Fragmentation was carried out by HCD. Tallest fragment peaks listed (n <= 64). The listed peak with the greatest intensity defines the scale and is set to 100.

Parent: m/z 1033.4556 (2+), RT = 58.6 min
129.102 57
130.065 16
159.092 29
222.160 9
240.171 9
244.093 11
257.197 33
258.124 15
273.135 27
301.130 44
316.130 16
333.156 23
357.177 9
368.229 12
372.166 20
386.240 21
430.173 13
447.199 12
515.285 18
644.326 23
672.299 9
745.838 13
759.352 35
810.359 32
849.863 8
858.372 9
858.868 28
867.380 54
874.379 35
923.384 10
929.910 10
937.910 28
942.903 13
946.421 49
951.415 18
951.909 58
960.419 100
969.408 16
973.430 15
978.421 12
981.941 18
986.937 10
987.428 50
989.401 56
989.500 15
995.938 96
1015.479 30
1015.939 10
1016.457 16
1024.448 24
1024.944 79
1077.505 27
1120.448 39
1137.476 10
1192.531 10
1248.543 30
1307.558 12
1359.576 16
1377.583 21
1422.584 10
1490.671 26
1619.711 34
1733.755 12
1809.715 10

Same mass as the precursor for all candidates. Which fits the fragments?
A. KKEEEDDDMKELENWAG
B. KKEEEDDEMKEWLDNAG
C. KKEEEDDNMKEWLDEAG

A, namely KKEEEDDDMKELENWAG. The matched b and y ions number 26 for A, 13 for B and 13 for C.

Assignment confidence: confident, 99%
Identified fragments:
333.156  y3
447.199  y4
1077.505  y9
1192.531  y10
1307.558  y11
1422.584  y12
1809.715  y15
969.408  y16 2+
257.197  b2
386.240  b3
515.285  b4
644.326  b5
759.352  b6
874.379  b7
989.401  b8
1120.448  b9
1248.543  b10
1377.583  b11
1490.671  b12
745.838  b12 2+
1619.711  b13
810.359  b13 2+
1733.755  b14
867.380  b14 2+
960.419  b15 2+
995.938  b16 2+
430.173  y4-NH3
672.299  y6-NH3
240.171  b2-NH3
368.229  b3-H2O
1359.576  b11-H2O
858.372  b14-H2O 2+
858.868  b14-NH3 2+
951.415  b15-H2O 2+
951.909  b15-NH3 2+
986.937  b16-H2O 2+
987.428  b16-NH3 2+
1024.448  precursor-H2O 2+
1024.944  precursor-NH3 2+
244.093  internal-EN
258.124  internal-WA
273.135  internal-NW-CO
301.130  internal-NW
357.177  internal-LEN
372.166  internal-NWA
159.092  immonium W